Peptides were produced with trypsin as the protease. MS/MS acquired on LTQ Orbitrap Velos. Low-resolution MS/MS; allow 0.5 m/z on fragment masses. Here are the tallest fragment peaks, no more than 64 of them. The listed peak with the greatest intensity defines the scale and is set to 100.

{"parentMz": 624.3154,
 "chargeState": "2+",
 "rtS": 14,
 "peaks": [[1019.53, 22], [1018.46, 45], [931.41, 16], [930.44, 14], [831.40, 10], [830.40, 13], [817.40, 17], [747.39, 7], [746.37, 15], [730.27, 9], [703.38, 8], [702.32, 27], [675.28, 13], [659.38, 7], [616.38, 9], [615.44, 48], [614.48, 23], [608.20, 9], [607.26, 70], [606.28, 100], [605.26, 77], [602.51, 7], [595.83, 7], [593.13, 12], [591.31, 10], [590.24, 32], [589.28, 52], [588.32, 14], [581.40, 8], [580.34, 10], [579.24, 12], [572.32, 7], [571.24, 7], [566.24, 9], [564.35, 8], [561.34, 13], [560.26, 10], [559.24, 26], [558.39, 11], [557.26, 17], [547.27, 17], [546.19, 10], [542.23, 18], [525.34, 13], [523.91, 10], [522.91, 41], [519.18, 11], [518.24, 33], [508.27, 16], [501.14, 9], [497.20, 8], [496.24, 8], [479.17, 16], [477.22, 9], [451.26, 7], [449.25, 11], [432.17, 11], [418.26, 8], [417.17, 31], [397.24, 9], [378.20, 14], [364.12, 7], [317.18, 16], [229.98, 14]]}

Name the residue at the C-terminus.
R (arginine).

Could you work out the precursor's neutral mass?
By the relation M = (m/z − 1.00728) × 2, M is 1246.616 Da.

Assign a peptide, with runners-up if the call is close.
TQSTQLATGGQR (very strong)

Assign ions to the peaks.
229.98 → b2
317.18 → b3
417.17 → y4
501.14 → y5-17
518.24 → y5
519.18 → y5 13C
546.19 → b5
571.24 → y6-18
572.32 → y6-17
589.28 → y6
615.44 → precursor-18(2+)
659.38 → b6
702.32 → y7
703.38 → y7 13C
730.27 → b7
830.40 → y8
931.41 → y9
1018.46 → y10
1019.53 → y10 13C

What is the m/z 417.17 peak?
At m/z 417.17: y4, corresponding to the last 4 residues (GGQR), charge 1+.

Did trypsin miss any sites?
Missed cleavages: none.

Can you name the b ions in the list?
b2, b3, b5, b6 and b7.

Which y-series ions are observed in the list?
y4, y5, y6, y7, y8, y9 and y10.